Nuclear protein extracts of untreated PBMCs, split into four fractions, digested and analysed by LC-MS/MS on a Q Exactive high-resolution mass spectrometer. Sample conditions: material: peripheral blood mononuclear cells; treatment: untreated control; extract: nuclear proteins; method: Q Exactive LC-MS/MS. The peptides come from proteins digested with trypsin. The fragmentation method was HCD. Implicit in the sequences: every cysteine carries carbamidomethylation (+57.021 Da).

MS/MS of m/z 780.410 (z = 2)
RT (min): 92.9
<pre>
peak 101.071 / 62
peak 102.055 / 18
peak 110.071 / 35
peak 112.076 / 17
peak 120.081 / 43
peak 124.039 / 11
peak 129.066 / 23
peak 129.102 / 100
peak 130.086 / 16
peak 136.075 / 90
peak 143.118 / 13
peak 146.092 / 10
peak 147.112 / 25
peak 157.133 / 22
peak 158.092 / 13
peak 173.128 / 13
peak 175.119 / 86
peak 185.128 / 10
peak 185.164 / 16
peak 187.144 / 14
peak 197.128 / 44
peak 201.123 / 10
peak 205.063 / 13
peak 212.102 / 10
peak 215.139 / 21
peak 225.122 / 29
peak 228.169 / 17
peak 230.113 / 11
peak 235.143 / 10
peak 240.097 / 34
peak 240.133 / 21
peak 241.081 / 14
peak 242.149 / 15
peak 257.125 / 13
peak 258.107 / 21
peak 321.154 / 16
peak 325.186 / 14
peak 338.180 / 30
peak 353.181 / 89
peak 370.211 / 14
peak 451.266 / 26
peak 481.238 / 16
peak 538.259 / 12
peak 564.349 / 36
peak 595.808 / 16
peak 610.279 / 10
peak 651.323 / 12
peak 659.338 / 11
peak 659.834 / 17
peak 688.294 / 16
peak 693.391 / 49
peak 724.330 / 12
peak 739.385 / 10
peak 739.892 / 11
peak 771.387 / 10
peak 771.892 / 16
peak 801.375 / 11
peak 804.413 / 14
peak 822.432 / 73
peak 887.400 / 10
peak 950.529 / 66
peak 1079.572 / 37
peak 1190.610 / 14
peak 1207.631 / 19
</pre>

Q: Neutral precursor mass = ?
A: It comes to 1558.805 Da, via (m/z − 1.00728) × 2.

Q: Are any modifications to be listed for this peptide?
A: Yes. What should be reported: cyclisation to pyroglutamate on the N-terminus.

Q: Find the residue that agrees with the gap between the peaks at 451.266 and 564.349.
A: The separation is 113.083, consistent with leucine or isoleucine (L/I) at residue mass 113.084.

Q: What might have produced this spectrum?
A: [Gln->pyro-Glu]-QLQQEKEELLYR (0.99)

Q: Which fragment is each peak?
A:
101.071,Imm-Q
102.055,Imm-E
136.075,Imm-Y
158.092,y1-17
175.119,y1
197.128,a2
225.122,b2
230.113,int QE-28
240.097,int QE-18
242.149,int LQ
257.125,int QQ
258.107,int QE
321.154,y2-17
325.186,a3
338.180,y2
353.181,b3
451.266,y3
481.238,b4
564.349,y4
595.808,y9-17^2
610.279,b5
659.338,y10-18^2
659.834,y10-17^2
693.391,y5
771.892,p-17^2
822.432,y6
950.529,y7
1079.572,y8
1190.610,y9-17
1207.631,y9